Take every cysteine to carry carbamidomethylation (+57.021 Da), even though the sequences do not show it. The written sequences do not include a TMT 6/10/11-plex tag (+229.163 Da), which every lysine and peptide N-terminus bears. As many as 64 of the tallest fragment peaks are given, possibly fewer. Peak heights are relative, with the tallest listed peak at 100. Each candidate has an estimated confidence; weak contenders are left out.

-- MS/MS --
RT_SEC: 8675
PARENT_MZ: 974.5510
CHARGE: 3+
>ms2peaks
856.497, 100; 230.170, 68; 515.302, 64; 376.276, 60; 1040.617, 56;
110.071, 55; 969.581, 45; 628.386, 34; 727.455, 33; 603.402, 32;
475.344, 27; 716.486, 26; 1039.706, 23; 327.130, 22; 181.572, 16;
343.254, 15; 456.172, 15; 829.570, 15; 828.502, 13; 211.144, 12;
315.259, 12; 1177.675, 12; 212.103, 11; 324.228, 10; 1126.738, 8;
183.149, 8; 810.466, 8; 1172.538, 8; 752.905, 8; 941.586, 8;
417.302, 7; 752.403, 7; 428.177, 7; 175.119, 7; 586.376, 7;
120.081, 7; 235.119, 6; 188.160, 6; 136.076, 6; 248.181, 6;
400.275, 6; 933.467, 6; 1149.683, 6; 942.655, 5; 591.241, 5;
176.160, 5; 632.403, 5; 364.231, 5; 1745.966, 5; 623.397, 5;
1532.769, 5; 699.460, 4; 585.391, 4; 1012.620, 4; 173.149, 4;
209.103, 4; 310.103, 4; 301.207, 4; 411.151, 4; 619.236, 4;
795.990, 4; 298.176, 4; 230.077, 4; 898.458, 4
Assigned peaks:
m/z 856.50: b6
m/z 230.17: tag ion
m/z 515.30: b3
m/z 376.28: y1
m/z 1040.62: b8
m/z 110.07: H immonium
m/z 969.58: b7
m/z 628.39: b4
m/z 727.46: b5
m/z 603.40: y3
m/z 475.34: y2
m/z 716.49: y4
m/z 1039.71: y7
m/z 327.13: int(PND)
m/z 343.25: b1
m/z 456.17: int(PNDE)
m/z 829.57: y5
m/z 828.50: a6
m/z 211.14: int(PL)
m/z 315.26: a1
m/z 1177.68: b9
m/z 212.10: int(PN)
m/z 324.23: int(PLL)
m/z 1126.74: y8
m/z 183.15: int(PL-CO)
m/z 752.91: b12++ iso1
m/z 941.59: a7
m/z 752.40: b12++
m/z 586.38: y3-NH3
m/z 235.12: int(HP)
m/z 136.08: Y immonium
m/z 400.28: b2
m/z 933.47: b15-NH3++
m/z 1149.68: a9
m/z 942.66: y6
m/z 699.46: y4-NH3
m/z 585.39: y3-H2O
m/z 1012.62: a8
m/z 209.10: int(AH)
m/z 619.24: int(PNDEY)
m/z 298.18: int(SPL)
m/z 230.08: int(ND)
m/z 898.46: b14++
Suggested sequence: LGDIVEIAHPNDEYSPLLLQVK
How sure: high
Other possibilities: -
Mods: only the fixed ones; Cleavages seen: 18 of 21; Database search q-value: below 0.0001; Protein match: GATOR1 complex protein DEPDC5 (Depdc5, P61460); Residues: 35-56; Species: Mus musculus; Precursor neutral mass: 2920.631 Da

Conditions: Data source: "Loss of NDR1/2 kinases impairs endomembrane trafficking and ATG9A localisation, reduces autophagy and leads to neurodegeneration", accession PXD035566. The sample derives from Mus musculus. Recorded for this sample: strain: C57BL/6J background; material: hippocampus; time: postnatal day 20; extract: total proteome (phospho-enrichment flow-through), high-pH reversed-phase fraction; tmt mix: 5 control and 5 Ndr1/2 double knockout hippocampi; fraction: high-pH fraction 4. The peptides come from proteins digested with trypsin. Instrument = Orbitrap Eclipse; fragmentation = HCD.